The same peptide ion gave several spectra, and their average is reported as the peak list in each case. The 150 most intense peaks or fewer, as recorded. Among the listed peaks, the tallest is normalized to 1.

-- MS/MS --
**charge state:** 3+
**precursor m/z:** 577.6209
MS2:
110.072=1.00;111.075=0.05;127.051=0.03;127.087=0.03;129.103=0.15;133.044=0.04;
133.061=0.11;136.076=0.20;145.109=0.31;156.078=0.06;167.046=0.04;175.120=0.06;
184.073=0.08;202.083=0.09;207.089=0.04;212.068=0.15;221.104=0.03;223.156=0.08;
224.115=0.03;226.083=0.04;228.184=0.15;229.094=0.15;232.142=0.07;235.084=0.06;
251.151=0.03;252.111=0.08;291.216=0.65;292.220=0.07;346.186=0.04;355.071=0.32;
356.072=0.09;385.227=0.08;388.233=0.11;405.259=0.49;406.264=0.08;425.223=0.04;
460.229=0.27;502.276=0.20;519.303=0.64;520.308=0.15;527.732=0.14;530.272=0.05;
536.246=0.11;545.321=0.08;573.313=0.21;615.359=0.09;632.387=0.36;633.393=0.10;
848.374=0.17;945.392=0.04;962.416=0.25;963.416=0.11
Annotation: 291.216 (y1 +K[iTRAQ4plex]); 405.259 (y2 +N); 519.303 (y3 +N); 632.387 (y4 +I); 385.227 (y5^2 +H); 232.142 (b1 +[iTRAQ4plex]-S); 346.186 (b2 +N); 460.229 (b3 +N); 573.313 (b4 +L); 848.374 (b6 +C[Carbamidomethyl]D); 962.416 (b7 +N); 388.233 (y2-NH3); 502.276 (y3-NH3); 615.359 (y4-NH3); 945.392 (b7-NH3); 545.321 (a4); 223.156 (int HI-CO); 224.115 (int NH-CO); 229.094 (int NN); 251.151 (int HI); 252.111 (int NH); 110.072 (Imm-H); 133.044 (Imm-C(cam)); 145.109 (whole tag); 111.075 (Imm-H isotope); 292.220 (y1 isotope); 406.264 (y2 isotope); 520.308 (y3 isotope); 633.393 (y4 isotope); 963.416 (b7 isotope)
Possible peptides:
1. [iTRAQ4plex]-SNNLC[Carbamidomethyl]DNHINNK[iTRAQ4plex] | 99%
PTMs: an iTRAQ 4-plex tag on the N-terminus, carbamidomethylation on C5 and an iTRAQ 4-plex tag on K12
Theoretical neutral mass: 1729.8410 Da
Explained intensity: 75%
Backbone bonds with an ion: 10 of 11
Residues the ladder does not order: C5-D6

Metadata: Sampled organism(s): Plasmodium falciparum. Ion dissociation was performed by HCD.